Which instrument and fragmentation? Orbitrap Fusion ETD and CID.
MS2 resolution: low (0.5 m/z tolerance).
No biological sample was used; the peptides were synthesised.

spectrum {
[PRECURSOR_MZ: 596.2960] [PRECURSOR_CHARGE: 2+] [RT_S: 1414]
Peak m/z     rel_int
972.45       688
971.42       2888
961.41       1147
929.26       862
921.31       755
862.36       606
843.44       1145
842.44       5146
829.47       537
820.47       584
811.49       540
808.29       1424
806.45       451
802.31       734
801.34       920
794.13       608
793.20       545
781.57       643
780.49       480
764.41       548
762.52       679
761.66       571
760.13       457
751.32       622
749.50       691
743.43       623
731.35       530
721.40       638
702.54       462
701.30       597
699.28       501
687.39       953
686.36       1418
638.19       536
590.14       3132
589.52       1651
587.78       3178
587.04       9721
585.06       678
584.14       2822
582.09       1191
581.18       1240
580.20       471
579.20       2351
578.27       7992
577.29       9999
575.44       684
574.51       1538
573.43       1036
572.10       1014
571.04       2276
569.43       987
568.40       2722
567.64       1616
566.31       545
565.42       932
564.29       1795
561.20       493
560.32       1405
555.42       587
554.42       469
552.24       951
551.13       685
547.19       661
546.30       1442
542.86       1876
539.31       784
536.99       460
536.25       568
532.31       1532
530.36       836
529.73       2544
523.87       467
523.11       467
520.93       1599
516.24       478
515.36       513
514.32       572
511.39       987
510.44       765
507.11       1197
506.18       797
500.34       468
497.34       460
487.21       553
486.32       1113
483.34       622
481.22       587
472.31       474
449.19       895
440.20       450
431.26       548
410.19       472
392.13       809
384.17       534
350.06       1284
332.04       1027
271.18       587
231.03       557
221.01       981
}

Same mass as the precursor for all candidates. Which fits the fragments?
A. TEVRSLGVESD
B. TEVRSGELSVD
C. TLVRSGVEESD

A
Matched b and y ions by option: 16 for A, 8 for B and 7 for C.

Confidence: very strong, 99%
Assignments: 221.01 is y2 | 350.06 is y3 | 449.19 is y4 | 506.18 is y5 | 862.36 is y8 | 961.41 is y9 | 231.03 is b2 | 486.32 is b4 | 573.43 is b5 | 686.36 is b6 | 743.43 is b7 | 842.44 is b8 | 971.42 is b9 | 332.04 is y3-H2O | 587.04 is precursor-H2O++ | 843.44 is b8 isotope | 972.45 is b9 isotope